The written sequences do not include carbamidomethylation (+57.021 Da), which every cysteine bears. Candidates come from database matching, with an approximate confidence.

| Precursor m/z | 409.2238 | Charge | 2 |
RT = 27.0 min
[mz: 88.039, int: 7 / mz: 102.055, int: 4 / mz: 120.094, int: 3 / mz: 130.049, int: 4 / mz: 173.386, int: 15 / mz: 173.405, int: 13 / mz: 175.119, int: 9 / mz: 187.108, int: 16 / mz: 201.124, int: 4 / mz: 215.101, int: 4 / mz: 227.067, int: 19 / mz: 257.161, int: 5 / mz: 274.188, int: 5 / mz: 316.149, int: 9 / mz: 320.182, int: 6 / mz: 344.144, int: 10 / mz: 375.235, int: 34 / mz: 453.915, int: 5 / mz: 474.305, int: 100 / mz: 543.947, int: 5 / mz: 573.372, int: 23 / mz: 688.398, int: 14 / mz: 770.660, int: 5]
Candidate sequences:
1) (ac)-SDVVTVR, probability 55%
2) EDVVTVR, probability 40%
The fragments do not clearly separate these candidates.
Observed mass: 816.433 Da
Ion assignments, assuming the first:
88.039 immonium D
102.055 a1+
130.049 b1+
175.119 y1+
187.108 DV-CO internal
201.124 VT internal
215.101 DV internal
227.067 b2-H2O+
257.161 y2-NH3+
274.188 y2+
316.149 a3+
344.144 b3+
375.235 y3+
474.305 y4+
573.372 y5+
688.398 y6+

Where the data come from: Sample species: Ferrimicrobium acidiphilum DSM 19497. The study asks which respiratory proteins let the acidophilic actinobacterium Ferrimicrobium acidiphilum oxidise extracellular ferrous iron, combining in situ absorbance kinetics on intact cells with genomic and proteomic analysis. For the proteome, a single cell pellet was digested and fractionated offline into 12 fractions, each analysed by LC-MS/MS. Sample details: run type: fraction series; strain: DSM 19497; material: cells; fraction: basic reverse phase fraction 03. The digest was prepared with trypsin. Fragmentation was carried out by HCD, with Orbitrap Fusion as the instrument.